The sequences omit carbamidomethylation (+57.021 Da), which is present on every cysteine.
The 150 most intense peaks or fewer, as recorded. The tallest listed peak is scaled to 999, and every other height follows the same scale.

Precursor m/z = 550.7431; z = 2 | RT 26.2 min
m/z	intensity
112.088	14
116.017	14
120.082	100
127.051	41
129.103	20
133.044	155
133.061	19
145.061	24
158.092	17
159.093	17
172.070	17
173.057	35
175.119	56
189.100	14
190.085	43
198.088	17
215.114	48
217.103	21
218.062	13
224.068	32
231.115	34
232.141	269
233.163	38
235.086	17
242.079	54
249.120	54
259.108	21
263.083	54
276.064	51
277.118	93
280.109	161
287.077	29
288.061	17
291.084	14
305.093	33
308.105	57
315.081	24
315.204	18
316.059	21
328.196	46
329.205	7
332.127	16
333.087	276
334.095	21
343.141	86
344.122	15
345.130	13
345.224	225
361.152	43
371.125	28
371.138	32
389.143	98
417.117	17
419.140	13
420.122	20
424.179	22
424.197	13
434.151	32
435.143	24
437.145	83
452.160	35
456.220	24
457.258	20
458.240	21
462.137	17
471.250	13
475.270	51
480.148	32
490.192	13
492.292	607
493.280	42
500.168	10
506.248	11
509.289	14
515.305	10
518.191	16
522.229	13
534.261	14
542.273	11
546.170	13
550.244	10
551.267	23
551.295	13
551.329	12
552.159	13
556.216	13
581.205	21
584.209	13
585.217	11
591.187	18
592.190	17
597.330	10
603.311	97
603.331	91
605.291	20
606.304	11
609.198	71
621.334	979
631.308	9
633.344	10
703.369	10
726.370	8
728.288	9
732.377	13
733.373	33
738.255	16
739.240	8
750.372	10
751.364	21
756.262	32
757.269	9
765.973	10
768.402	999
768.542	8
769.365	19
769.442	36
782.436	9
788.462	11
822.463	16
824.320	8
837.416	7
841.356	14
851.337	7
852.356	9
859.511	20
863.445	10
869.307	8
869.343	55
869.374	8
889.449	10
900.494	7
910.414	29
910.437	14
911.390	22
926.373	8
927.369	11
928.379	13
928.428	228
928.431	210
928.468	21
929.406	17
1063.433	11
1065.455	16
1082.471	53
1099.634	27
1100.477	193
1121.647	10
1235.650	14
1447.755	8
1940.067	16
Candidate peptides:
- GDCFEFLGR - very strong
Mods: only the fixed ones; Calculated monoisotopic mass: 1099.4757 Da; Precursor error: -3.7 ppm; Bonds covered: 8 of 8; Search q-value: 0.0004; From protein: Lethal giant larvae homologue 2 domain-containing protein (TcWFU_003897, A0ABR4Q3N1); Order taken from the database: none
Ions assigned:
112.09,imm. R-NH3
120.08,imm. F
133.04,imm. C(cam)
145.06,a2+
158.09,y1-NH3+
173.06,b2+
175.12,y1+
215.11,y2-NH3+
232.14,y2+
259.11,FE-H2O internal
276.06,DC internal
277.12,FE internal
280.11,CF-CO internal
305.09,a3+
308.11,CF internal
315.08,b3-H2O+
328.20,y3-NH3+
333.09,b3+
345.22,y3+
419.14,CFE-H2O internal
437.15,CFE internal
452.16,a4+
462.14,b4-H2O+
475.27,y4-NH3+
480.15,b4+
492.29,y4+
522.23,y8++
581.21,a5+
591.19,b5-H2O+
603.33,y5-H2O+
609.20,b5+
621.33,y5+
738.26,b6-H2O+
751.36,y6-NH3+
756.26,b6+
757.27,b6+ 13C
768.40,y6+
841.36,a7+
851.34,b7-H2O+
869.34,b7+
910.41,y7-H2O+
911.39,y7-NH3+
926.37,b8+
928.43,y7+
1100.48,prec+

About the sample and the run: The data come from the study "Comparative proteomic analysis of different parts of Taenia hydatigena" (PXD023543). Source organism: Taenia hydatigena. Proteins were cut into peptides with trypsin. MS/MS acquired on TripleTOF 5600.